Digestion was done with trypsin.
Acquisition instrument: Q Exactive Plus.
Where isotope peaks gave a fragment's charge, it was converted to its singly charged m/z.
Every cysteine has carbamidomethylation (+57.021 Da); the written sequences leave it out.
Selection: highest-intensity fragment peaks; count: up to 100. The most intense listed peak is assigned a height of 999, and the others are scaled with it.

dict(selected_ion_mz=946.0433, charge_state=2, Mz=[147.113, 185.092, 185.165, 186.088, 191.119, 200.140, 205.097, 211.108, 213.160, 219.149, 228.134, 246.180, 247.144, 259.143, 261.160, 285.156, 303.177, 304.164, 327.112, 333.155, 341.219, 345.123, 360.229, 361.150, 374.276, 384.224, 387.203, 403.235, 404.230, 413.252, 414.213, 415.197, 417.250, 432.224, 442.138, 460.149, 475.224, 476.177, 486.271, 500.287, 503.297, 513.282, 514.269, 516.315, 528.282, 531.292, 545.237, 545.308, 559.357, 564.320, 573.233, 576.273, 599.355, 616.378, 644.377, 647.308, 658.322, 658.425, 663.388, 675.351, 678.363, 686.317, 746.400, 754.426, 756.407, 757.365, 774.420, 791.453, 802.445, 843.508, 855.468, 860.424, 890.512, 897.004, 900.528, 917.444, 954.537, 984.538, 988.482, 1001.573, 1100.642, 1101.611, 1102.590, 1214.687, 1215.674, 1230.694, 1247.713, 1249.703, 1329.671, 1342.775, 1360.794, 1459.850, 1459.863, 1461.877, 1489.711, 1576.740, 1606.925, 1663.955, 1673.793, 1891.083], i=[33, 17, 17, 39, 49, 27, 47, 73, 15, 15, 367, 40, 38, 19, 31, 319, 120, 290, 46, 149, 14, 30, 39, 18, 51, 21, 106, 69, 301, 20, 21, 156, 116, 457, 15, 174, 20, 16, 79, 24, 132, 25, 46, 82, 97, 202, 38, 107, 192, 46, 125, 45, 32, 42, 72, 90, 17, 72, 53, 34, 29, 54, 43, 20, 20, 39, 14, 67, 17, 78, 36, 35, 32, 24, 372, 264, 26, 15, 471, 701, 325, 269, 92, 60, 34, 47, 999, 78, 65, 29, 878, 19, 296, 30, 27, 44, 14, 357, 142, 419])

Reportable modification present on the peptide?
Negative.

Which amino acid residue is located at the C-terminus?
Lysine, written K.

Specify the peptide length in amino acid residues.
Residue count: 18.

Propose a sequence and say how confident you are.
1. VQGFVIFVTGGQVGQKVK | 99%

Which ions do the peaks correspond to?
147.113 is y1, 185.165 is int(VI-CO), 186.088 is int(QG), 200.140 is a2, 205.097 is int(GF), 211.108 is b2-NH3, 213.160 is int(VI), 219.149 is int(FV-CO), 228.134 is b2, 246.180 is y2, 247.144 is int(FV), 261.160 is int(IF), 285.156 is b3, 304.164 is int(GFV), 333.155 is int(QGF), 360.229 is int(FVI), 374.276 is y3, 404.230 is a4, 413.252 is int(VGQK), 414.213 is b4-H2O, 415.197 is b4-NH3, 417.250 is int(GFVI), 432.224 is b4, 503.297 is a5, 513.282 is b5-H2O, 514.269 is b5-NH3, 531.292 is b5, 559.357 is y5, 616.378 is a6, 644.377 is b6, 658.425 is y6, 774.420 is b7-NH3, 791.453 is b7, 843.508 is y8, 890.512 is b8, 900.528 is y9, 984.538 is y10-NH3, 1001.573 is y10, 1100.642 is y11, 1230.694 is y12-NH3, 1247.713 is y12, 1342.775 is y13-H2O, 1360.794 is y13, 1459.863 is y14, 1606.925 is y15, 1663.955 is y16, 1891.083 is p

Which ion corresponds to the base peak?
That's y12 at m/z 1247.713, in other words the last 12 residues (FVTGGQVGQKVK), charge 1+.

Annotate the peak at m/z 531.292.
m/z 531.292 is identified as b5, representing the first 5 residues (VQGFV), charge 1+.

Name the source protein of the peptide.
Deoxyribonuclease/rho motif related TRAM protein (NVIE_026250, A0A060HK34), residues 43 to 60.